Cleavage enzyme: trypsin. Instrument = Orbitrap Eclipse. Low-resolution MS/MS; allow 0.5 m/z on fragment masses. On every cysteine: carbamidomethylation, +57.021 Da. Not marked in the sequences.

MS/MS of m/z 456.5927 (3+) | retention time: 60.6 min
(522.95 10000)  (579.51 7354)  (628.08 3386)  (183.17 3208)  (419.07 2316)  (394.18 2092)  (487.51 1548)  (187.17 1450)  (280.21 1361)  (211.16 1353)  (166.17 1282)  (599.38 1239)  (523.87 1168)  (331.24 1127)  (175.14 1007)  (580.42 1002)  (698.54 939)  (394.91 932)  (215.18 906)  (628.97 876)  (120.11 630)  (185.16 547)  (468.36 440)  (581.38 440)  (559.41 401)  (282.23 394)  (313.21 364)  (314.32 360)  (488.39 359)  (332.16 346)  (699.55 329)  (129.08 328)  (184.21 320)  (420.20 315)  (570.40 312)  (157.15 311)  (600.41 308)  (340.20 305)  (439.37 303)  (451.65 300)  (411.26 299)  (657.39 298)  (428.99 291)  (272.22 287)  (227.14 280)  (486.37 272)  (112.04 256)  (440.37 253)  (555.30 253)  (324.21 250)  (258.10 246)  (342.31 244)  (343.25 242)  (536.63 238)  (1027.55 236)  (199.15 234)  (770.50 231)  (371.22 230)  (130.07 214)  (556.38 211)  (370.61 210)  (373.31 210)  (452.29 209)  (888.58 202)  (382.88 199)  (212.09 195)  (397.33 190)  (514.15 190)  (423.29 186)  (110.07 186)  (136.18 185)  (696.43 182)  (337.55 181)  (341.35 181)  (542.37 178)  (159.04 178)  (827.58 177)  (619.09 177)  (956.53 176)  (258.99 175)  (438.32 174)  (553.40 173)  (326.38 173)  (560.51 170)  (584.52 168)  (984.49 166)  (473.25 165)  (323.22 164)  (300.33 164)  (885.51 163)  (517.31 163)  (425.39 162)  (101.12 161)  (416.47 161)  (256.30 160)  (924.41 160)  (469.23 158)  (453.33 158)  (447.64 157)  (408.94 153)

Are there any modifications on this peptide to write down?
No, there is none to report.

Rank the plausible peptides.
LPLAADLDLDRR, confident, 99%

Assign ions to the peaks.
| m/z | ion |
|---|---|
| 522.95 | y9++ |
| 579.51 | y10++ |
| 628.08 | y11++ |
| 183.17 | a2 |
| 419.07 | y11+++ |
| 394.18 | y6++ |
| 487.51 | y8++ |
| 280.21 | y4++ |
| 211.16 | b2 |
| 166.17 | y2++ |
| 331.24 | y2 |
| 175.14 | y1 |
| 559.41 | y4 |
| 282.23 | b6-H2O++ |
| 313.21 | y2-H2O |
| 157.15 | y1-H2O |
| 451.65 | y7++ |
| 657.39 | y5-NH3 |
| 324.21 | b3 |
| 1027.55 | y9-NH3 |
| 560.51 | y4 isotope |